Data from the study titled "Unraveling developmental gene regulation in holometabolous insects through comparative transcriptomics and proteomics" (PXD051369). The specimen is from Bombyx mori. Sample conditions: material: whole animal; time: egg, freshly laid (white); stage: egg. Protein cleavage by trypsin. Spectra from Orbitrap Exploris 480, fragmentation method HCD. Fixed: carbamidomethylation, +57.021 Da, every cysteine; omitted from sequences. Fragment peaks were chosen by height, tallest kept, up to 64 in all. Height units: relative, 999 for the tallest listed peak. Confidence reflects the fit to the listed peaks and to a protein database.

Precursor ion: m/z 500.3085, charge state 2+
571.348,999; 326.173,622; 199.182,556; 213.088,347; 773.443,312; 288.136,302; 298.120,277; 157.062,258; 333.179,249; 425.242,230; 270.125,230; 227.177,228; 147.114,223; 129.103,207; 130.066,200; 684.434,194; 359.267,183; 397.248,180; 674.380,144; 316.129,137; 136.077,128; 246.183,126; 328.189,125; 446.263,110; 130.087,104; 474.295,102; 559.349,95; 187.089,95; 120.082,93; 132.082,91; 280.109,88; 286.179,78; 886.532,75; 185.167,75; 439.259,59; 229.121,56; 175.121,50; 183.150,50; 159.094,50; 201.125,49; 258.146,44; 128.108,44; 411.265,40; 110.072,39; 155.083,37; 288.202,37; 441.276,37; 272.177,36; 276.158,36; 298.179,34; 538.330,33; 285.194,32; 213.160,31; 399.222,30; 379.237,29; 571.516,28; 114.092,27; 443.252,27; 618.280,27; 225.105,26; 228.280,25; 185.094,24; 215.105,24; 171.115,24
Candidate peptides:
1) LLVDLIGEK (99%)
PTMs: none; Theoretical neutral mass: 998.6012 Da; Mass error: +1.2 ppm; Bonds covered: 8 of 8; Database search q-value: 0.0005; Source protein: ribonucleoside-diphosphate reductase (BmRNRS, H9JVE7); Measured neutral mass: 998.602 Da
Fragment ions:
| m/z | ion |
|---|---|
| 147.114 | y1 |
| 276.158 | y2 |
| 333.179 | y3 |
| 446.263 | y4 |
| 559.349 | y5 |
| 674.380 | y6 |
| 773.443 | y7 |
| 886.532 | y8 |
| 227.177 | b2 |
| 441.276 | b4 |
| 129.103 | y1-18 |
| 130.087 | y1-17 |
| 258.146 | y2-18 |
| 199.182 | a2 |
| 328.189 | internal-LVD |